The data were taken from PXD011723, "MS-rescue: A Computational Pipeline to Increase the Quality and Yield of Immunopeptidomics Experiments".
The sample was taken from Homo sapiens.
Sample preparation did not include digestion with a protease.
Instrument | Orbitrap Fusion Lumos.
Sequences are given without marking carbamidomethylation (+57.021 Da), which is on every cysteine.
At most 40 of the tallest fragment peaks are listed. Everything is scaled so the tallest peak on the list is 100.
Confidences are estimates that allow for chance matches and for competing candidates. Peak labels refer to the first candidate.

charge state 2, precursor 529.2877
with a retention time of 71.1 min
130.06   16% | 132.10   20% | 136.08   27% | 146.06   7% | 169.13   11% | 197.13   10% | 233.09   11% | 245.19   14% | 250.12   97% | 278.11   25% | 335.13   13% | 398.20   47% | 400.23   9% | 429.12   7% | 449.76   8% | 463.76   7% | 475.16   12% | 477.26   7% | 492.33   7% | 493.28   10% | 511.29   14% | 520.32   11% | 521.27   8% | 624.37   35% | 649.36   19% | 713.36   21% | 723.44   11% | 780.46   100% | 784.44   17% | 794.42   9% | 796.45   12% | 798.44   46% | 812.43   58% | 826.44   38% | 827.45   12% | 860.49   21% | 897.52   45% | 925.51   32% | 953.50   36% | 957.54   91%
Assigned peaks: 780.46 [y7], 250.12 [a2], 398.20 [y3], 624.37 [y5], 925.51 [y8-H2O], 136.08 [Y immonium], 278.11 [b2], 132.10 [y1], 511.29 [y4], 335.13 [b3], 723.44 [y6], 493.28 [y4-H2O]
Plausible peptides:
1. NYGVLLHEL	confident, 99%
Molecular formula: C49H76N12O14; Monoisotopic mass: 1056.5604 Da; Error: +0.4 ppm; Backbone bonds with an ion: 6 of 8; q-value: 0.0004; Source protein: 2-oxoglutarate and iron-dependent oxygenase domain-containing protein 2 (OGFOD2, Q6N063); Position in protein: 175-183; Observed mass: 1056.561 Da; Residues whose order the peaks leave open: N1-Y2, H7-E8